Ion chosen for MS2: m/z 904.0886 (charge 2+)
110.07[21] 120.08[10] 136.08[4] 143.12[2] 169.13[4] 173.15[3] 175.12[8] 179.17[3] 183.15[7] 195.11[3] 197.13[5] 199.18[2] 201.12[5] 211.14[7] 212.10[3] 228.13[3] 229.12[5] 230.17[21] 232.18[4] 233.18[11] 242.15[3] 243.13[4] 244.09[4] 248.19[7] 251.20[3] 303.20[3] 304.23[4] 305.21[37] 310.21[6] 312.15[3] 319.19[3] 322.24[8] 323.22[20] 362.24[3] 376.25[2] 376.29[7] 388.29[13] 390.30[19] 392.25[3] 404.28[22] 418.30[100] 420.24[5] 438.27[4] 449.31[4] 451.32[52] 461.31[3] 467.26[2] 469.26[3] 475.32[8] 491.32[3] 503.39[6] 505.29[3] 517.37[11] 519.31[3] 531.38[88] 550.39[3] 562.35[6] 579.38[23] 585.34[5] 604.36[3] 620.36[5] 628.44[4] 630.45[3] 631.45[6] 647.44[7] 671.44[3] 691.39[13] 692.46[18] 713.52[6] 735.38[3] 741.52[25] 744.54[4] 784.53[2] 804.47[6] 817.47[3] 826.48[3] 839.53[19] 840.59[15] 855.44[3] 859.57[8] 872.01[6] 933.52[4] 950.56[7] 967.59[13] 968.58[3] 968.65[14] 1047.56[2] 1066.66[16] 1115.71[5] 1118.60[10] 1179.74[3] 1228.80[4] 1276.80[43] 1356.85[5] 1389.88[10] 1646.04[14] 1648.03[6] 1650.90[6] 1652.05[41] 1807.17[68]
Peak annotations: imm(F) (120.08) | internal LP-CO (183.15) | internal LP (211.14) | internal VQ (228.13) | internal LQ (242.15) | whole tag (305.21) | internal PIV (310.21) | a1 (390.30) | b1 (418.30) | internal PIVQ (438.27) | y1 (451.32) | a2 (503.39) | b2 (531.38) | y2-NH3 (562.35) | y2 (579.38) | internal PIVQF (585.34) | b3 (628.44) | y3 (692.46) | a4 (713.52) | b4 (741.52) | y4 (839.53) | b5 (840.59) | y5-NH3 (950.56) | y5 (967.59) | b6 (968.65) | y6 (1066.66) | b7 (1115.71) | y7 (1179.74) | b8 (1228.80) | y8 (1276.80) | b9 (1356.85) | y9 (1389.88) | p (1807.17)
Proposed peptide: [TMTpro]-LLPIVQFLQK[TMTpro]
ID confidence: 99%
Elemental formula: C75[13C]14H149N15[15N]4O19; Precursor error: -0.1 ppm; Bonds covered: 9 of 9; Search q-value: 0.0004; Source protein: Periodic tryptophan protein 2 homolog (PWP2, A0A9F2Q410); Location: 840-849; Observed mass: 1806.163 Da

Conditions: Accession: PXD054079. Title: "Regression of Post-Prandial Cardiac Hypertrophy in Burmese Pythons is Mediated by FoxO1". Sample species: Python bivittatus. Sample details: material: heart ventricle tissue; mixed: pooled feeding timepoints (TMT multiplex). Enzyme: trypsin. Analysis was carried out on Q Exactive HF-X. Fragment m/z values are singly charged equivalents where a charge could be assigned, and as recorded otherwise.